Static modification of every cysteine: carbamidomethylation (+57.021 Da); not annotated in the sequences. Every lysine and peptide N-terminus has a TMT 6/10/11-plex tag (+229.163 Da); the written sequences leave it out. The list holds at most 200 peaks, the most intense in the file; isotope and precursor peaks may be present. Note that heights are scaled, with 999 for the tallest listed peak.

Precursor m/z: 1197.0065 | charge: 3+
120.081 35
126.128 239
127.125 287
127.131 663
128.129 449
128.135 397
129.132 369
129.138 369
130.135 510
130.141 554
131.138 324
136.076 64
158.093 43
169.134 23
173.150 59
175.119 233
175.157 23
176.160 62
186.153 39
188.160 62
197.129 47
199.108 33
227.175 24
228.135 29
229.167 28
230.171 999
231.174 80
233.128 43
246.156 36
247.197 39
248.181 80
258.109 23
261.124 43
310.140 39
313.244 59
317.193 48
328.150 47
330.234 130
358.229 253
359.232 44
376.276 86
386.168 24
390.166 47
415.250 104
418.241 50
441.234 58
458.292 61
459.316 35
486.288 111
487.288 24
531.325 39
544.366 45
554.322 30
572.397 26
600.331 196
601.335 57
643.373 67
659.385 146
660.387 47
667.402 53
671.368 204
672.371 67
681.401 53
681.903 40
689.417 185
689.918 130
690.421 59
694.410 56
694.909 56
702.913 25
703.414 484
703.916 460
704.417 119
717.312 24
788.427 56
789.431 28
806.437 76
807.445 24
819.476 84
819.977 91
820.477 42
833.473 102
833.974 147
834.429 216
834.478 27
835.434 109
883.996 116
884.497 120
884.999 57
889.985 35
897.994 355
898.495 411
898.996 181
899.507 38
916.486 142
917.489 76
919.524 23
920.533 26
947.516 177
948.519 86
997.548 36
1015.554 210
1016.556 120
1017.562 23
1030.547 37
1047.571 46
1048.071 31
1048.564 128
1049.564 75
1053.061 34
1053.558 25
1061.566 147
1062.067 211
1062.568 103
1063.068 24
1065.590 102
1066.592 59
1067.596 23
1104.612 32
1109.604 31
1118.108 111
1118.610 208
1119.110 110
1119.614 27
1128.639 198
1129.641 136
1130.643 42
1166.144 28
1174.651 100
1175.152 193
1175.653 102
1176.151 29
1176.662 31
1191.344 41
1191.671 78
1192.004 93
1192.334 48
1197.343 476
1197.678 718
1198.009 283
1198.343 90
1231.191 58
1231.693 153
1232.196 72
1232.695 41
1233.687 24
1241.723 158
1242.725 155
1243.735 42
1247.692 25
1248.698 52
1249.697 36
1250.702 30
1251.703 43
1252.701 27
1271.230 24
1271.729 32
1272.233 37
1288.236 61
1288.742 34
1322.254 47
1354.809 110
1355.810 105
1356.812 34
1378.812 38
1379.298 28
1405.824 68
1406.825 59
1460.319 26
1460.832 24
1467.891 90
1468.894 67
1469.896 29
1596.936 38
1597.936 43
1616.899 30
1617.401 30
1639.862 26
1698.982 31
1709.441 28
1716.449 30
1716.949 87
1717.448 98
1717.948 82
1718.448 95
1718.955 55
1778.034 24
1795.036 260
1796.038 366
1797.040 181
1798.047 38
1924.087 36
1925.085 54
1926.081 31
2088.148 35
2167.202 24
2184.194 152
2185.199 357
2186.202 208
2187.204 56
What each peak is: y(1) +R at 175.119; y(2) +A at 246.156; y(3) +A at 317.193; y(4) +T at 418.241; y(5) +L at 531.325; y(6) +Q at 659.385; y(7) +E at 788.427; y(8) +Q at 916.486; y(9) +V at 1015.554; y(10) +L at 1128.639; y(11) +L at 1241.723; y(12) +L at 1354.809; y(13) +L at 1467.891; y(14) +E at 1596.936; y(16) +PT at 1795.036; y(17) +E at 1924.087; y(19) +PY at 2184.194; y(20)(2+) +K at 1271.230; b(1) +Q at 358.229; b(2) +G at 415.250; b(3) +A at 486.288; b(4) +N at 600.331; b(5) +A at 671.368; b(6) +Y at 834.429; b(7) +L at 947.516; b(8) +T at 1048.564; b(9) +K at 1405.824; b(9)(2+) at 703.414; b(11)(2+) +PY at 833.473; b(12)(2+) +E at 897.994; b(15)(2+) +PTE at 1061.566; b(16)(2+) +L at 1118.108; b(17)(2+) +L at 1174.651; b(18)(2+) +L at 1231.191; y(1)-NH3 at 158.093; y(9)-H2O at 997.548; b(8)-H2O at 1030.547; b(9)-H2O(2+) at 694.410; b(15)-NH3(2+) at 1053.061; b(16)-NH3(2+) at 1109.604; b(17)-NH3(2+) at 1166.144; a(1) at 330.234; a(3) at 458.292; a(5) at 643.373; a(6) at 806.437; a(7) at 919.524; internal PT at 199.108; internal LL at 227.175; internal VQ at 228.135; internal PY-CO at 233.128; internal QE at 258.109; internal PY at 261.124; internal EPT-H2O at 310.140; internal EPT at 328.150; internal QEQ at 386.168; internal PYE at 390.166; internal PTEL at 441.234; internal TK at 459.316; internal PTELL at 554.322; internal LTK at 572.397; internal PTELLL at 667.402; internal PYEPTE at 717.312; immonium Y at 136.076; tag ion at 230.171; tag reporter at 126.128; tag reporter at 127.125; tag reporter at 127.131; tag reporter at 128.129; tag reporter at 128.135; tag reporter at 129.132; tag reporter at 129.138; tag reporter at 130.135; tag reporter at 130.141; tag reporter at 131.138; tag ion 13C at 231.174; b(1) 13C at 359.232; b(3) 13C at 487.288; b(4) 13C at 601.335; y(6) 13C at 660.387; b(5) 13C at 672.371; b(9)-H2O(2+) 13C at 694.909; b(9)(2+) 13C at 703.916; b(9)(2+) 13C2 at 704.417; y(7) 13C at 789.431; a(6) 13C at 807.445; b(11)(2+) 13C at 833.974; b(11)(2+) 13C2 at 834.478; b(6) 13C at 835.434; b(12)(2+) 13C at 898.495; b(12)(2+) 13C2 at 898.996; y(8) 13C at 917.489; a(7) 13C at 920.533; b(7) 13C at 948.519; y(9) 13C at 1016.556; y(9) 13C2 at 1017.562; b(8) 13C at 1049.564; b(15)-NH3(2+) 13C at 1053.558; b(15)(2+) 13C at 1062.067; b(15)(2+) 13C2 at 1062.568; b(15)(2+) 13C3 at 1063.068; b(16)(2+) 13C at 1118.610; b(16)(2+) 13C2 at 1119.110; b(16)(2+) 13C3 at 1119.614; y(10) 13C at 1129.641; y(10) 13C2 at 1130.643; b(17)(2+) 13C at 1175.152; b(17)(2+) 13C2 at 1175.653; b(17)(2+) 13C3 at 1176.151; b(18)(2+) 13C at 1231.693; b(18)(2+) 13C2 at 1232.196; b(18)(2+) 13C3 at 1232.695; y(11) 13C at 1242.725; y(11) 13C2 at 1243.735; y(20)(2+) 13C at 1271.729; y(20)(2+) 13C2 at 1272.233; y(12) 13C at 1355.810; y(12) 13C2 at 1356.812; b(9) 13C at 1406.825; y(13) 13C at 1468.894; y(13) 13C2 at 1469.896; y(14) 13C at 1597.936; y(16) 13C at 1796.038; y(16) 13C2 at 1797.040; y(16) 13C3 at 1798.047; y(17) 13C at 1925.085; y(17) 13C2 at 1926.081; y(19) 13C at 2185.199; y(19) 13C2 at 2186.202; y(19) 13C3 at 2187.204
Interpretation: QGANAYLTKPYEPTELLLLVQEQLTAAR, 99%
Modifications: only the fixed ones
Elemental formula: C157[13C]8H268N38[15N]2O48
Backbone bonds with an ion: 25 of 27
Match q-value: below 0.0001
Order taken from the database: P10-Y11, P13-T14

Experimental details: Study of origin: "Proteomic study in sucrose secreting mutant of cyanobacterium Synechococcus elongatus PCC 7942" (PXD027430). In terms of species, the sample is from Synechococcus elongatus PCC 7942 = FACHB-805. Conditions of this sample: strain: PCC 7942. The enzyme used for digestion was trypsin. Measurements were performed with Q Exactive HF as the instrument.